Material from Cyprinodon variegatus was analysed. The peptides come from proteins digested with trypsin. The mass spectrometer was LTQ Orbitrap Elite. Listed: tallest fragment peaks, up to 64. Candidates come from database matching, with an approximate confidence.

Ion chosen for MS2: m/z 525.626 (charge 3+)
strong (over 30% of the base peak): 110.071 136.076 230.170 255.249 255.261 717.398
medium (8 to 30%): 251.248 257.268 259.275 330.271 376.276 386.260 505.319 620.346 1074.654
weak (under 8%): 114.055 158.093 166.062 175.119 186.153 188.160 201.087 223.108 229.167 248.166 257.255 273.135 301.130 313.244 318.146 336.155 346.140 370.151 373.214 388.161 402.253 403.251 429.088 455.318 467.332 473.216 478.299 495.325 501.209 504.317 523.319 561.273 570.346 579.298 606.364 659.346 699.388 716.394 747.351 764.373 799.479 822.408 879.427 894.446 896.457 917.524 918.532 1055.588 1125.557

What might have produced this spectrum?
{"[Acetyl]-ASYHK[TMT6plex]PDEK[TMT6plex]": "99%"}

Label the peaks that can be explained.
y1 (376.276) | y2 (505.319) | y3 (620.346) | y4 (717.398) | y5 (1074.654) | y6^2+ (606.364) | b1 (114.055) | b2 (201.087) | b4 (501.209) | y4-H2O (699.388) | b3-H2O (346.140) | a3 (336.155) | a4 (473.216) | SYH-H2O internal (370.151) | SYH internal (388.161) | K[TMT6plex]PD internal (570.346) | imm. H (110.071) | imm. Y (136.076) | cleaved tag (230.170)

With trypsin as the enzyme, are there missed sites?
It has none.

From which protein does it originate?
Transketolase (A0A3Q2CQS2), residues 2 to 10; number of other genes with the same peptide: 1.

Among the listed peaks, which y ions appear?
y1, y2, y3, y4, y5 and y6.